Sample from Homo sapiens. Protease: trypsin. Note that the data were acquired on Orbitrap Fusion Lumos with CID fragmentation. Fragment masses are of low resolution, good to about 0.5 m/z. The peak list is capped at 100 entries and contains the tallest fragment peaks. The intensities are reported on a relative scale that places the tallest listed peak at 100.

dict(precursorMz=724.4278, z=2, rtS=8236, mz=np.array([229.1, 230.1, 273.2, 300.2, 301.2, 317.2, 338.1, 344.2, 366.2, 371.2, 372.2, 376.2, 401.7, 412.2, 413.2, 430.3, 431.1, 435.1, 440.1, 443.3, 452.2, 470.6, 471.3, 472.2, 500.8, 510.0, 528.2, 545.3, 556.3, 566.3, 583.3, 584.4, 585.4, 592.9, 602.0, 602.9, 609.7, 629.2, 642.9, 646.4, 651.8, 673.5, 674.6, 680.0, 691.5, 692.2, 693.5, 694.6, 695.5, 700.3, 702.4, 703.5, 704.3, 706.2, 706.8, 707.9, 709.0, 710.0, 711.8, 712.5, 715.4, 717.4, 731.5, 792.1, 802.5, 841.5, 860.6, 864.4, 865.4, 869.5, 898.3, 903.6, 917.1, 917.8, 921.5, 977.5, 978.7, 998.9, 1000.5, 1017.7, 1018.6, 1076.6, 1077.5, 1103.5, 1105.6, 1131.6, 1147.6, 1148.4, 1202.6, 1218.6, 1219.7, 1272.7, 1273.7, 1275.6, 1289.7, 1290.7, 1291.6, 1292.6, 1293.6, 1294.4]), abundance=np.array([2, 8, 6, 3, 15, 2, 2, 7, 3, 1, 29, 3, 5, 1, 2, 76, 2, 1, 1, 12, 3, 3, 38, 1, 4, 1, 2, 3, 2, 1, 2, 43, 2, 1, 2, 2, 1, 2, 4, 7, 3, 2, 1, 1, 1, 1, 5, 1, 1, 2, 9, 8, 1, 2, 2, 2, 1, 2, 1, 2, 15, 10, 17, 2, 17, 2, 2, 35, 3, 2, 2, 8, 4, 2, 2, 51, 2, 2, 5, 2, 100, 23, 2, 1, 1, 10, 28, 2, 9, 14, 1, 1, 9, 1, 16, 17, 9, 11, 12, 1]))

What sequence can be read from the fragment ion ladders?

Precursor m/z 724.4278 at 2+ works out to 1446.841 Da neutral mass.

From the C-terminus, the y series, with water plus one proton (19.018) as its origin:
y 317.2: +298.2 = an unassigned stretch
y 430.3: +113.1 = L/I
y 545.3: +115.0 = D
y 646.4: +101.1 = T
y 717.4: +71.0 = A
y 864.4: +147.0 = F
y 977.5: +113.1 = L/I
y 1076.6: +99.1 = V
y 1147.6: +71.0 = A
From the last y ion to the whole peptide (MH+): 300.2 = A with the terminal +229.16

For the b series, read from the N-terminus and start from a proton (1.007):
b1 301.2: +300.2 = A with the terminal +229.16
b2 372.2: +71.0 = A
b3 471.3: +99.1 = V
b4 584.4: +113.1 = L/I
b5 731.5: +147.1 = F
b6 802.5: +71.0 = A
b7 903.6: +101.1 = T
b8 1018.6: +115.0 = D
b9 1131.6: +113.0 = L/I
b10 1202.6: +71.0 = A
b11 1273.7: +71.1 = A
What is left from the last b ion to MH+ less water: 156.1 = R

[TMT6plex]-AAVLFATDIAAR is the matched peptide, and its calculated mass is 1446.840 Da. The ladders do not distinguish L from I.

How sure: near certain, 99%
Fragment matches: {"229.1": "y2-NH3", "273.2": "a1", "300.2": "y3-NH3", "301.2": "b1", "317.2": "y3", "344.2": "a2", "372.2": "b2", "413.2": "y4-NH3", "430.3": "y4", "431.1": "y4 M+1", "443.3": "a3", "471.3": "b3", "472.2": "b3 M+1", "528.2": "y5-NH3", "545.3": "y5", "584.4": "b4", "585.4": "b4 M+1", "646.4": "y6", "715.4": "precursor-H2O 2+", "717.4": "y7", "731.5": "b5", "802.5": "b6", "864.4": "y8", "865.4": "y8 M+1", "903.6": "b7", "977.5": "y9", "978.7": "y9 M+1", "1000.5": "b8-H2O", "1018.6": "b8", "1076.6": "y10", "1077.5": "y10 M+1", "1131.6": "b9", "1147.6": "y11", "1148.4": "y11 M+1", "1202.6": "b10", "1273.7": "b11"}